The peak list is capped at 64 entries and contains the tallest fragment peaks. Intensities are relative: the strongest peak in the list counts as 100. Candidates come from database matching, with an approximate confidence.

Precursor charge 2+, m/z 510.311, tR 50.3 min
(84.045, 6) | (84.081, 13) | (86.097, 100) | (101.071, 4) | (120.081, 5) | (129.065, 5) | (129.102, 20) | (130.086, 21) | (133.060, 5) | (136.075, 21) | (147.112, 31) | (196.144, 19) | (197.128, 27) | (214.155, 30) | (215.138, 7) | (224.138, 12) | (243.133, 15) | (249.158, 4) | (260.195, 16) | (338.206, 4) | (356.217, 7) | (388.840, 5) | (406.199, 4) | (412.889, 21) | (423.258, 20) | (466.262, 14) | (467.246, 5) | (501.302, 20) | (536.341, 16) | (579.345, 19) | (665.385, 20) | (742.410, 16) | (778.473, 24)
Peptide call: QLLELYLK [0.99]
Calculated monoisotopic mass: 1018.6063 Da | Intensity explained: 83% | From protein: CIDE-N domain-containing protein (dffa.L, A0A974HBU1) | Location: 180-187 | Organism: Xenopus laevis | Measured neutral mass: 1018.607 Da
Peak assignments:
- 84.05: imm(E-H2O)
- 84.08: imm(K-NH3)
- 86.10: imm(L/I)
- 101.07: a1
- 129.10: y1-H2O
- 130.09: y1-NH3
- 136.08: imm(Y)
- 147.11: y1
- 214.16: a2
- 215.14: internal LE-CO
- 224.14: b2-H2O
- 243.13: internal LE
- 260.20: y2
- 338.21: b3-NH3
- 356.22: internal LLE
- 423.26: y3
- 466.26: b4-H2O
- 467.25: b4-NH3
- 501.30: precursor-H2O++
- 536.34: y4
- 579.35: b5-H2O
- 665.39: y5
- 742.41: b6-H2O
- 778.47: y6

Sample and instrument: Sample species: Xenopus laevis. The study asks which phosphatase dephosphorylates Arpp19 at serine 109 to release Xenopus oocytes from prophase arrest in response to progesterone, and identifies PP2A-B55δ. Proteomic analysis by LC-MS/MS was used in support of this work. Protein cleavage by trypsin. Instrument for these spectra: Q Exactive Plus.